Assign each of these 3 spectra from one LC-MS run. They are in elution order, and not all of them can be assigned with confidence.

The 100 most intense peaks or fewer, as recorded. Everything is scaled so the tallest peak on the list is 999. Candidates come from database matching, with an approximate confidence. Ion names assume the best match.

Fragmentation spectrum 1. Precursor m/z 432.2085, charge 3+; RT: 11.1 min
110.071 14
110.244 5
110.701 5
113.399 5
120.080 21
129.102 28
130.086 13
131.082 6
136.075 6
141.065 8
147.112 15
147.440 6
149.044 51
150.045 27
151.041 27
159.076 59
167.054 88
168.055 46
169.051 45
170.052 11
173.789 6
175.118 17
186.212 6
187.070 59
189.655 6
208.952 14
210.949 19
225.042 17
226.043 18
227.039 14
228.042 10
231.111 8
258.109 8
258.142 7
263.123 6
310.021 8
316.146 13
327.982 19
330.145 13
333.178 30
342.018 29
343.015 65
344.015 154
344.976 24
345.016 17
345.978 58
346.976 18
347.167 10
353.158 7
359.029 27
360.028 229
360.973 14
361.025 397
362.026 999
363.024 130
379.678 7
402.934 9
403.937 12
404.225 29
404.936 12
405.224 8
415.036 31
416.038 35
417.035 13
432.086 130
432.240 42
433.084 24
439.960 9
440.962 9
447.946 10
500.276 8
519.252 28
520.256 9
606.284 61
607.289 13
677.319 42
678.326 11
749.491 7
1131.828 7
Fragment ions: none made
Possible peptides: unassigned

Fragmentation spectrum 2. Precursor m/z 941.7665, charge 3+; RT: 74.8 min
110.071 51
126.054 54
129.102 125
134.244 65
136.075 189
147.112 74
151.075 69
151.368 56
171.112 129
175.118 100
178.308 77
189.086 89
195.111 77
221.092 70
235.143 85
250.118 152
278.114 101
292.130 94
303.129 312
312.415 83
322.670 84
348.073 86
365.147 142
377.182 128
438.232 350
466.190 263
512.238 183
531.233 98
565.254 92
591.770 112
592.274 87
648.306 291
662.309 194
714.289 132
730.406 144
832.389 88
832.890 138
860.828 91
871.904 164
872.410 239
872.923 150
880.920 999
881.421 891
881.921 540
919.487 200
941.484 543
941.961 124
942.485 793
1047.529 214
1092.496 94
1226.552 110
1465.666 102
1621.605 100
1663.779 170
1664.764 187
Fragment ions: none made
Possible peptides: no reliable match

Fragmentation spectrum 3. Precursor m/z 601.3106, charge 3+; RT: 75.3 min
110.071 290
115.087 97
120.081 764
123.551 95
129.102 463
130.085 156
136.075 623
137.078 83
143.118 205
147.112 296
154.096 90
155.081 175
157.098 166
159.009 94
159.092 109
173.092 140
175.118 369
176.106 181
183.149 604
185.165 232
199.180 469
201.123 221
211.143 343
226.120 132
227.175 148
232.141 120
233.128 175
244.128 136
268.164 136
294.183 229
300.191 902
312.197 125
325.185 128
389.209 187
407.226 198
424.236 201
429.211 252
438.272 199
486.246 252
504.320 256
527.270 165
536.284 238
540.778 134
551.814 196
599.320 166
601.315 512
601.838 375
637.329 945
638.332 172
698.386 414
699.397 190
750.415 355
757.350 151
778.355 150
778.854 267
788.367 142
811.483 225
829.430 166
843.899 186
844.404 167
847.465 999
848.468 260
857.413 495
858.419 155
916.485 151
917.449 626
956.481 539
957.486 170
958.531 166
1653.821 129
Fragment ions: none made
Possible peptides: unidentified

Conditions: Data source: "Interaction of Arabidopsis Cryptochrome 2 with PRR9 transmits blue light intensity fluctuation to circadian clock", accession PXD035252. Taxonomy: Arabidopsis thaliana. Experimental condition: genotype: PRR9:PRR9-GFP transgenic; material: seedlings; treatment: blue light 40 µmol m-2 s-1; time: 5 h blue light from ZT0 (ZT5); medium: MS medium with 3% sucrose; extract: GFP-Trap immunoprecipitation of PRR9-GFP, on-bead trypsin digest. The protease used was trypsin. Spectra were recorded on Orbitrap Fusion Lumos using HCD fragmentation.